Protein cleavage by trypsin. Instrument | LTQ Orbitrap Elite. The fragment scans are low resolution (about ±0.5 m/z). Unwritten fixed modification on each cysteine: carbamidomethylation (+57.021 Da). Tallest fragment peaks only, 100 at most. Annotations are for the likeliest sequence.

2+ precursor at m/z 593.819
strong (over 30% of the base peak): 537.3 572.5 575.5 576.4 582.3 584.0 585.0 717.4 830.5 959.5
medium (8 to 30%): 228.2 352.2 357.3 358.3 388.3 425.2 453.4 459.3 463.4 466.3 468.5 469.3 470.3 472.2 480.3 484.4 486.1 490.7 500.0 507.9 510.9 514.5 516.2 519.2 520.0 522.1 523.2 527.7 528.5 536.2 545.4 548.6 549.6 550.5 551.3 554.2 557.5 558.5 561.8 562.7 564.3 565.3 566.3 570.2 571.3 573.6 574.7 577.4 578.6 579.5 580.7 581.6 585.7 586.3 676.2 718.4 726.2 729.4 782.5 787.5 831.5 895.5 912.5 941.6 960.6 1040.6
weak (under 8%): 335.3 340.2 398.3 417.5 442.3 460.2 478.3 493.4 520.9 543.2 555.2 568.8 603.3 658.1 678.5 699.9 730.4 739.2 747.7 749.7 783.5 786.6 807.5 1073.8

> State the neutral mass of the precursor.
1185.623 Da; that is (m/z − 1.00728) times 2.

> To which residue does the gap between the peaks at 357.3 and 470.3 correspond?
A gap of 113.0 fits leucine or isoleucine (L/I), residue mass 113.1.

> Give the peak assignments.
228.2,b2
340.2,b3-NH3
357.3,b3
388.3,y3
459.3,y4
460.2,y4 13C
470.3,b4
480.3,y8++
537.3,y9++
582.3,b5-NH3
717.4,y6
718.4,y6 13C
830.5,y7
831.5,y7 13C
895.5,b8-NH3
912.5,b8
941.6,y8-H2O
959.5,y8
960.6,y8 13C
1040.6,b9

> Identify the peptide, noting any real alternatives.
LNELEEALQK
Match probability: 99%

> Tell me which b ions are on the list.
b2, b3, b4, b8 and b9.

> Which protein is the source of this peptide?
Keratin, type II cytoskeletal 1 (KRT1, A0A8D1UWX1), residues 450 to 459 (other genes whose proteins hold it: 1).

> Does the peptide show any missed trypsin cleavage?
The peptide contains none.

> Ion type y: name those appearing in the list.
y3, y4, y6, y7, y8 and y9.